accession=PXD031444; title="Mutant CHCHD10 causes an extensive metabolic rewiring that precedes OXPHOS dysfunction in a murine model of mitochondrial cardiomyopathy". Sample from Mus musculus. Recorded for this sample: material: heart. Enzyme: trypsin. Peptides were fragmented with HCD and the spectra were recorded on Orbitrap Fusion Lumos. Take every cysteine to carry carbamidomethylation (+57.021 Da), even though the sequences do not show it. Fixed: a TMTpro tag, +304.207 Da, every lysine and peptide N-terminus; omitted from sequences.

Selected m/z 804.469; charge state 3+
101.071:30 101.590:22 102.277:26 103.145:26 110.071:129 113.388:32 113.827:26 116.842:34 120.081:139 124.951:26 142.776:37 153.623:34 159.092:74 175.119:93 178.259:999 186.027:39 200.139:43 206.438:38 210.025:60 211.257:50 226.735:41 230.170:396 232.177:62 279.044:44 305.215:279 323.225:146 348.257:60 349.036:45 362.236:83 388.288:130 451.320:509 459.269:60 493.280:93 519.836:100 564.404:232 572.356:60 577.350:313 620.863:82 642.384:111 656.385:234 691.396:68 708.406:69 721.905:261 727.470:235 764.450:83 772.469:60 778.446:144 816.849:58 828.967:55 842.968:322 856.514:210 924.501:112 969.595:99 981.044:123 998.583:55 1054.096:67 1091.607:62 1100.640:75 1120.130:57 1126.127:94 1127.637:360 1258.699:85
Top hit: GMLKDSAMLEYLK (99%)
Mods: only the fixed ones; Monoisotopic mass: 2410.3786 Da; Intensity explained: 46%; Bond coverage: 11 of 12; From protein: Ezrin (Ezr, P26040); Location: 181-193; Species: Mus musculus; Residues whose order the peaks leave open: L3-K4
Annotation: whole tag at 305.215; b1+ at 362.236; y1+ at 451.320; b2+ at 493.280; b4++ at 519.836; y2+ at 564.404; b5++ at 577.350; b6++ at 620.863; b7++ at 656.385; b8++ at 721.905; y3+ at 727.470; b9++ at 778.446; b10++ at 842.968; y4+ at 856.514; b11++ at 924.501; y5+ at 969.595; b12++ at 981.044; y6+ at 1100.640; y8+ at 1258.699